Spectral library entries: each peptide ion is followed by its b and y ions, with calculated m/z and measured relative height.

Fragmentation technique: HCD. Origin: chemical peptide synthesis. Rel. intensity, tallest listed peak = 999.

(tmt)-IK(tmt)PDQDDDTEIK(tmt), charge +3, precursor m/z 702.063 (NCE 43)
1404.669/40 y10 | 1385.731/10 b8 | 1270.704/10 b7 | 1192.589/40 y8 | 1155.677/20 b6 |
1064.531/30 y7 | 949.504/80 y6 | 912.592/70 b4 | 881.467/10 y11^2 | 834.477/110 y5 |
808.414/50 b10^2 | 743.893/40 b9^2 | 719.450/250 y4 | 700.512/130 b2 | 693.369/250 b8^2 |
635.856/120 b7^2 | 618.402/150 y3 | 578.342/170 b6^2 | 520.829/60 b5^2 | 489.360/430 y2 |
456.800/959 b4^2 | 399.286/10 b3^2 | 376.276/999 y1 | 350.760/340 b2^2 | 343.254/649 b1

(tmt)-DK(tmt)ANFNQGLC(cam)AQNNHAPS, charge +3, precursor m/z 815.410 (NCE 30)
1446.811/31 b9 | 1276.705/46 b7 | 1148.646/46 b6 | 1121.563/46 b16^2 | 1086.044/108 b15^2 |
1017.515/999 b14^2 | 998.411/46 y9 | 960.494/354 b13^2 | 903.472/446 b12^2 | 887.535/46 b4 |
839.443/384 b11^2 | 838.380/46 y8 | 803.924/554 b10^2 | 723.909/692 b9^2 | 667.367/461 b8^2 |
638.856/415 b7^2 | 574.827/277 b6^2 | 517.805/108 b5^2 | 444.271/108 b4^2 | 411.199/92 y4 |
345.197/77 b1 | 274.140/92 y3 | 203.103/246 y2

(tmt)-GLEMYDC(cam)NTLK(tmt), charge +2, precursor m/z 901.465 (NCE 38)
1212.523/36 b8 | 1142.571/48 y7 | 1098.480/48 b7 | 979.508/83 y6 | 938.449/297 b6 |
864.481/190 y5 | 823.422/95 b5 | 704.450/83 y4 | 660.359/309 b4 | 590.407/131 y3 |
529.318/773 b3 | 489.360/274 y2 | 400.276/345 b2 | 376.276/999 y1 | 287.192/380 b1

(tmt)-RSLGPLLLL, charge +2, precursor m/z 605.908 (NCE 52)
966.630/20 b7 | 853.546/130 b6 | 825.544/809 y8 | 740.462/160 b5 | 643.409/390 b4 |
586.387/80 b3 | 473.303/70 b2 | 427.276/180 b6^2 | 386.271/160 b1 | 370.734/999 b5^2 |
322.208/480 b4^2 | 245.186/70 y2 | 132.102/60 y1

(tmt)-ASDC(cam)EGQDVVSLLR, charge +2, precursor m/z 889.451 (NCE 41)
1603.783/50 b13 | 1477.695/70 y13 | 1390.663/30 y12 | 1377.615/20 b11 | 1290.583/50 b10 |
1275.636/270 y11 | 1191.515/140 b9 | 1115.605/50 y10 | 1092.447/839 b8 | 986.563/240 y9 |
977.420/140 b7 | 929.541/30 y8 | 849.361/220 b6 | 801.483/100 y7 | 792.340/470 b5 |
686.456/879 y6 | 663.297/360 b4 | 587.388/140 y5 | 503.266/859 b3 | 488.319/170 y4 |
401.287/120 y3 | 388.239/190 b2 | 301.207/430 b1 | 288.203/150 y2 | 175.119/999 y1

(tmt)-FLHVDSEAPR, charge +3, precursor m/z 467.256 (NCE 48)
773.379/10 y7 | 674.310/40 y6 | 627.382/20 b3 | 559.283/100 y5 | 490.323/460 b2 |
472.251/20 y4 | 377.239/999 b1 | 343.209/120 y3 | 314.194/30 b3^2 | 272.172/100 y2 |
175.119/160 y1

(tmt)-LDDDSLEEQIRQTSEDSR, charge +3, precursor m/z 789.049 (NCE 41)
1274.595/10 b9 | 1146.536/30 b8 | 1052.498/80 b16^2 | 1017.494/80 b7 | 896.919/20 y15^2 |
888.451/80 b6 | 839.406/80 y14^2 | 822.359/40 y7 | 775.367/150 b5 | 772.394/20 b11^2 |
694.300/60 y6 | 688.335/180 b4 | 674.826/30 y11^2 | 610.305/10 y10^2 | 593.253/20 y5 |
573.308/110 b3 | 458.281/100 b2 | 377.178/40 y3 | 343.254/70 b1 | 262.151/999 y2 |
175.119/180 y1

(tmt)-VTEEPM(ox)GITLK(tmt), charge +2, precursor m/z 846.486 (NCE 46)
785.424/90 b5 | 760.513/140 y5 | 703.492/60 y4 | 688.371/519 b4 | 590.407/360 y3 |
559.329/819 b3 | 489.360/430 y2 | 430.286/599 b2 | 376.276/719 y1 | 329.239/999 b1

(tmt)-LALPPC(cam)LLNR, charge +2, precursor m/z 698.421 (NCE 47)
1053.587/50 y9 | 982.550/30 y8 | 881.512/30 b6 | 869.466/200 y7 | 772.413/80 y6 |
675.361/30 y5 | 624.428/20 b4 | 527.375/799 b3 | 515.330/70 y4 | 435.237/10 y7^2 |
414.291/999 b2 | 402.246/50 y3 | 386.710/10 y6^2 | 343.254/769 b1 | 289.162/80 y2 |
175.119/330 y1